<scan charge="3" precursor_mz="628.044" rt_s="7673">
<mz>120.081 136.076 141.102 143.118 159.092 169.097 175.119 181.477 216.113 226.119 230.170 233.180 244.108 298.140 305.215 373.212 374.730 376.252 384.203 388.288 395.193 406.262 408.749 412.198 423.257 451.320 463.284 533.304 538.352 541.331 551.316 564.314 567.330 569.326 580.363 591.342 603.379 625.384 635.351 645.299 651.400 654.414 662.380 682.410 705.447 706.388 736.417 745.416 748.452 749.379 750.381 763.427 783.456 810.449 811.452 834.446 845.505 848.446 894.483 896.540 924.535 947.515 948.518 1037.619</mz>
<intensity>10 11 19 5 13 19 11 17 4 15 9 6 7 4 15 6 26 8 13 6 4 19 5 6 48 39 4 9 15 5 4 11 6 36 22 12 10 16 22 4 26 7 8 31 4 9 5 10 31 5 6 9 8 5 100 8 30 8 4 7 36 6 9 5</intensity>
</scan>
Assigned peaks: 451.320 (y1 +K[TMTpro]), 580.363 (y2 +E), 651.400 (y3 +A), 748.452 (y4 +P), 374.730 (y4²⁺), 845.505 (y5 +P), 423.257 (y5²⁺), 406.262 (b1 +[TMTpro]-T), 569.326 (b2 +Y), 682.410 (b3 +I), 811.452 (b4 +E), 924.535 (b5 +L), 1037.619 (b6 +L), 551.316 (b2-H2O), 541.331 (a2), 654.414 (a3), 783.456 (a4), 896.540 (a5), 141.102 (int(PA-CO)), 169.097 (int(PA)), 298.140 (int(PAE)), 395.193 (int(PPAE)), 136.076 (Imm-Y), 305.215 (cleaved tag)
Proposed peptide: [TMTpro]-TYIELLPPAEK[TMTpro]
Est. probability: 99%
Other candidates: nothing close
Formula: C76[13C]14H146N14[15N]4O24
Calculated monoisotopic mass: 1881.1108 Da
Bonds covered: 10 of 10
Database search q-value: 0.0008
Stretches of unproven order: none

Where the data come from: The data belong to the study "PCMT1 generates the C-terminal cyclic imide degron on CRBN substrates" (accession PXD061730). Species in the dataset: Homo sapiens and Mus musculus. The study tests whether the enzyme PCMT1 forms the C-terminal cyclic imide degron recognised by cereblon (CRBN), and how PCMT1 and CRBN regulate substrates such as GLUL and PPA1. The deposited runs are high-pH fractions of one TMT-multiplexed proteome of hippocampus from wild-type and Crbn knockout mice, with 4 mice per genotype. Sample conditions: run type: fraction series; material: hippocampus; tmt channels: wild type and Crbn knockout mice (4 each); fraction: 14. Protease used: trypsin. The instrument was Orbitrap Eclipse, and the fragmentation method was HCD.